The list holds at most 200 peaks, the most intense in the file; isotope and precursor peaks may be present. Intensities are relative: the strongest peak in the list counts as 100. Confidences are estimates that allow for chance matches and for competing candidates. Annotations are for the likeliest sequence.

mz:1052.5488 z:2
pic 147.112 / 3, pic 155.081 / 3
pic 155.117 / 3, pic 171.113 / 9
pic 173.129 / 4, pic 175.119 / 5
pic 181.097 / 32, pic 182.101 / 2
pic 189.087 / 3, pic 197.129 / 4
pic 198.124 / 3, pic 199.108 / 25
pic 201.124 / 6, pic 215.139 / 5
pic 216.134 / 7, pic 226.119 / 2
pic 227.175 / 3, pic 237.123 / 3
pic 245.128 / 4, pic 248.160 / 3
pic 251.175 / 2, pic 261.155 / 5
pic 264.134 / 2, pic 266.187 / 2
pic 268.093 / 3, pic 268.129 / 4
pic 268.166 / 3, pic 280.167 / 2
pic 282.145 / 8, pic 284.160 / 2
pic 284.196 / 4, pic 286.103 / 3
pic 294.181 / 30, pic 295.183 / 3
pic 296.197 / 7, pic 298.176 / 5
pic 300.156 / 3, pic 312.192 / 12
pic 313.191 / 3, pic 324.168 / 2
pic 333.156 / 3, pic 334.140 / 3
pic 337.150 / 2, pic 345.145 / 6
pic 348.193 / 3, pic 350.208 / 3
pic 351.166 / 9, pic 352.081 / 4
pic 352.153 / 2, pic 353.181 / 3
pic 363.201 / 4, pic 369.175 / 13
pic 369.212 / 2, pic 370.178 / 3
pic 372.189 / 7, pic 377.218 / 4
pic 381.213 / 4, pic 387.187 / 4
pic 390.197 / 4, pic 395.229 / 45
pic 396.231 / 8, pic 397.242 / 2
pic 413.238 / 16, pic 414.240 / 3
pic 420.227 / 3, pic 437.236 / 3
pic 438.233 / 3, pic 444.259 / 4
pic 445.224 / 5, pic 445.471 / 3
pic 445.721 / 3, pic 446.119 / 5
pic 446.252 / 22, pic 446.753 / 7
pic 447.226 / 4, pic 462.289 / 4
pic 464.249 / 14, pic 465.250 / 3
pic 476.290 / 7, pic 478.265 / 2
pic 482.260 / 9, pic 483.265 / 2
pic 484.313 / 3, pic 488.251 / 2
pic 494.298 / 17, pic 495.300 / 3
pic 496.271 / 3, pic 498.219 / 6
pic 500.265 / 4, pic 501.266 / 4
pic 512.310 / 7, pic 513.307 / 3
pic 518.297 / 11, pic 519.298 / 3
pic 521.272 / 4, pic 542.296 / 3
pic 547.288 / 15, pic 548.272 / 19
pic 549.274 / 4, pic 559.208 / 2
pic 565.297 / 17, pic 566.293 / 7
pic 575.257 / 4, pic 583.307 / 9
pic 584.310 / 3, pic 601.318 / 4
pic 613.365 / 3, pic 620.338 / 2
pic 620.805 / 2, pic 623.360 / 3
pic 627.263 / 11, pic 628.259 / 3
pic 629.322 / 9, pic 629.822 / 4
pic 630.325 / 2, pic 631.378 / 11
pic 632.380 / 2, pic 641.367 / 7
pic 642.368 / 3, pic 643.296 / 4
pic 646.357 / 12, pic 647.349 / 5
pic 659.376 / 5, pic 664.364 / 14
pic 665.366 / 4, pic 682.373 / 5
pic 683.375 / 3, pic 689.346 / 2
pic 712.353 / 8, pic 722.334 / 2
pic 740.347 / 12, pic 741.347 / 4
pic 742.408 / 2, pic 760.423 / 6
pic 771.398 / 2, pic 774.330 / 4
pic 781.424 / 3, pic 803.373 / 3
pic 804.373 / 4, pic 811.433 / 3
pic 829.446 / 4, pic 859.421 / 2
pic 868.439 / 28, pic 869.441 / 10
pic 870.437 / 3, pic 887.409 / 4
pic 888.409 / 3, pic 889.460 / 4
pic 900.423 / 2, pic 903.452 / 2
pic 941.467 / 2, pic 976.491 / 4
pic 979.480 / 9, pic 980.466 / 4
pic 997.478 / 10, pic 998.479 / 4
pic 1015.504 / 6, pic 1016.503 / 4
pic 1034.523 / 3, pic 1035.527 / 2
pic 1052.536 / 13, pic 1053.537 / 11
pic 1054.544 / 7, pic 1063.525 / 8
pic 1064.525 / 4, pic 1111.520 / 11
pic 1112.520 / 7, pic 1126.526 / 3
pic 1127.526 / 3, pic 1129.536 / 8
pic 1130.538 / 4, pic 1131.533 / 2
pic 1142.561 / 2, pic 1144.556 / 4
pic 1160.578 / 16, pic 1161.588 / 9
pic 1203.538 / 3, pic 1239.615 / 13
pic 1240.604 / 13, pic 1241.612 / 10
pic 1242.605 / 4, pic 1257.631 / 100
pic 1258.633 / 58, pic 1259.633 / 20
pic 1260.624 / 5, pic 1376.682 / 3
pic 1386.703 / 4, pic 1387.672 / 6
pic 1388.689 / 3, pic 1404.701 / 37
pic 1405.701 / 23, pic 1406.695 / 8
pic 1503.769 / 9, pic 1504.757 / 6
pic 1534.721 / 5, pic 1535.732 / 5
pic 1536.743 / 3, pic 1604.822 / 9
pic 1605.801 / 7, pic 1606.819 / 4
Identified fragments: y_1 (147.112) | b_2 (189.087) | y_2 (261.155) | int PPS-H2O (264.134) | b_3-H2O (268.129) | int PPS (282.145) | int PTL-H2O (294.181) | int PTL-H2O iso1 (295.183) | int TPT (300.156) | int PTL (312.192) | int TVF (348.193) | b_4-H2O (369.175) | b_4-H2O iso1 (370.178) | y_3-H2O (372.189) | b_4 (387.187) | y_3 (390.197) | int TPTL (413.238) | int TPTL iso1 (414.240) | b_5-H2O (482.260) | b_5-H2O iso1 (483.265) | int PPSSE (498.219) | b_5 (500.265) | int PTLTV (512.310) | y_4 (518.297) | y_4 iso1 (519.298) | b_6-H2O (583.307) | b_6-H2O iso1 (584.310) | b_6 (601.318) | y_5-H2O (613.365) | y_11-NH3^2 (620.805) | int PPSSEE (627.263) | y_11^2 (629.322) | y_11^2 iso1 (629.822) | y_11^2 iso2 (630.325) | y_5 (631.378) | y_5 iso1 (632.380) | int PSSEEL (643.296) | int PTLTVF (659.376) | b_7-H2O (682.373) | b_7-H2O iso1 (683.375) | y_6-H2O (742.408) | y_6 (760.423) | b_8-H2O (829.446) | y_7 (889.460) | y_8 (976.491) | parent^2 (1052.536) | y_9 (1063.525) | y_9 iso1 (1064.525) | y_10-H2O (1142.561) | y_10 (1160.578) | y_10 iso1 (1161.588) | y_11-H2O (1239.615) | y_11-NH3 (1240.604) | y_11-NH3 iso1 (1241.612) | y_11-NH3 iso2 (1242.605) | y_11 (1257.631) | y_11 iso1 (1258.633) | y_11 iso2 (1259.633) | y_12-NH3 (1387.672) | y_12 (1404.701) | y_12 iso1 (1405.701) | y_12 iso2 (1406.695) | y_13 (1503.769) | y_14 (1604.822)
Assignment: STPTLTVFPPSSEELKENK
Match probability: 99%
Lower-ranked matches: none
Mods: none
Molecular formula: C93H150N22O33
Calculated monoisotopic mass: 2103.0736 Da
Observed mass: 2103.083 Da
Order not shown by the fragments: S1-T2, P3-T4

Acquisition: The peptides come from proteins digested with trypsin. MS2 spectra: HCD, acquired on Q Exactive.